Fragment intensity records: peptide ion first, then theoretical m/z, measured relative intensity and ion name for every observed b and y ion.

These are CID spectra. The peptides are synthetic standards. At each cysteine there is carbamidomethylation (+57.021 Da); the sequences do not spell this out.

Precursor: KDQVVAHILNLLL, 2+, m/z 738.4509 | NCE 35
453.792, 2 <y8++>
472.313, 1 <y4>
503.326, 2 <y9++>
552.861, 1 <y10++>
559.819, 9 <b10++>
570.325, 5 <b5>
585.397, 2 <y5>
616.890, 56 <y11++>
641.362, 4 <b6>
672.904, 100 <b12++>
674.403, 2 <y12++>
698.481, 4 <y6>
778.421, 5 <b7>
835.540, 5 <y7>
891.505, 6 <b8>
906.577, 4 <y8>
1004.589, 7 <b9>
1005.646, 5 <y9>
1104.714, 1 <y10>
1118.632, 2 <b10>
1231.716, 1 <b11>
1232.772, 3 <y11>
1347.799, 1 <y12>

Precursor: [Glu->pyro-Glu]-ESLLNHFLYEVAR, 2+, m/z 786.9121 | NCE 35
246.156, 4 <y2>
312.155, 4 <b3>
338.674, 3 <b6++>
345.224, 20 <y3>
375.711, 2 <y6++>
412.208, 2 <b7++>
425.239, 7 <b4>
468.751, 3 <b8++>
474.267, 22 <y4>
517.775, 25 <y8++>
539.282, 5 <b5>
550.282, 5 <b9++>
574.796, 16 <y9++>
614.803, 4 <b10++>
631.338, 23 <y10++>
637.330, 61 <y5>
664.338, 4 <b11++>
676.341, 42 <b6>
687.880, 10 <y11++>
699.856, 7 <b12++>
731.396, 52 <y12++>
750.414, 97 <y6>
823.410, 32 <b7>
897.483, 100 <y7>
936.494, 31 <b8>
1034.542, 61 <y8>
1099.557, 15 <b9>
1148.585, 29 <y9>
1228.600, 16 <b10>
1327.668, 9 <b11>
1398.705, 12 <b12>

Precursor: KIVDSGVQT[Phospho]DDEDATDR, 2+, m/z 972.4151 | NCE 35
290.146, 1 <y2>
341.255, 14 <b3>
391.194, 7 <y3>
456.282, 83 <b4>
462.231, 71 <y4>
504.742, 2 <b9++>
543.314, 21 <b5>
559.188, 4 <y9++>
562.255, 2 <b10++>
577.258, 31 <y5>
600.335, 5 <b6>
619.769, 3 <b11++>
623.217, 6 <y10++>
672.751, 5 <y11++>
684.290, 5 <b12++>
699.404, 36 <b7>
701.262, 2 <y12++>
706.300, 75 <y6>
744.778, 6 <y13++>
802.291, 27 <y14++>
821.327, 87 <y7>
827.462, 30 <b8>
851.826, 15 <y15++>
885.359, 6 <b16++>
908.368, 59 <y16++>
936.354, 100 <y8>
1008.476, 4 <b9>
1117.368, 20 <y9>
1123.503, 29 <b10>
1238.530, 27 <b11>
1245.427, 1 <y10>
1344.495, 11 <y11>
1367.573, 14 <b12>
1401.517, 18 <y12>
1482.600, 32 <b13>
1488.549, 87 <y13>
1553.637, 5 <b14>
1603.576, 21 <y14>
1654.684, 1 <b15>
1702.644, 9 <y15>
1769.711, 27 <b16>

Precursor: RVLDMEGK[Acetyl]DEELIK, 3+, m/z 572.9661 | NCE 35
260.197, 4 <y2>
369.261, 1 <b3>
372.689, 2 <b6++>
373.281, 4 <y3>
401.200, 2 <b7++>
458.753, 4 <y7++>
484.288, 4 <b4>
486.253, 22 <b8++>
487.264, 17 <y8++>
502.324, 3 <y4>
543.766, 7 <b9++>
551.785, 3 <y9++>
608.287, 4 <b10++>
615.328, 5 <b5>
617.305, 1 <y10++>
631.366, 5 <y5>
672.809, 8 <b11++>
729.351, 25 <b12++>
744.371, 10 <b6>
746.393, 24 <y6>
785.893, 100 <b13++>
801.392, 2 <b7>
916.499, 2 <y7>
973.520, 5 <y8>

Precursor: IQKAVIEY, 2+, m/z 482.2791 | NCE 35
182.081, 59 <y1>
242.150, 41 <b2>
311.124, 21 <y2>
327.221, 3 <b6++>
370.245, 6 <b3>
391.742, 64 <b7++>
424.208, 54 <y3>
425.737, 14 <y7++>
441.282, 7 <b4>
523.276, 8 <y4>
540.350, 42 <b5>
594.313, 10 <y5>
653.434, 77 <b6>
722.408, 100 <y6>
782.477, 100 <b7>
850.467, 17 <y7>

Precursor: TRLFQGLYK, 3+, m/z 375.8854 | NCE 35
129.582, 6 <b2++>
147.113, 5 <y1>
212.134, 2 <y3++>
240.644, 5 <y4++>
258.156, 11 <b2>
259.658, 6 <b4++>
304.674, 10 <y5++>
310.176, 40 <y2>
323.687, 100 <b5++>
352.198, 7 <b6++>
408.740, 6 <b7++>
423.260, 7 <y3>
434.750, 4 <y7++>
480.282, 99 <y4>
490.272, 9 <b8++>
512.801, 2 <y8++>
518.309, 17 <b4>
608.340, 9 <y5>
646.367, 3 <b5>
703.389, 1 <b6>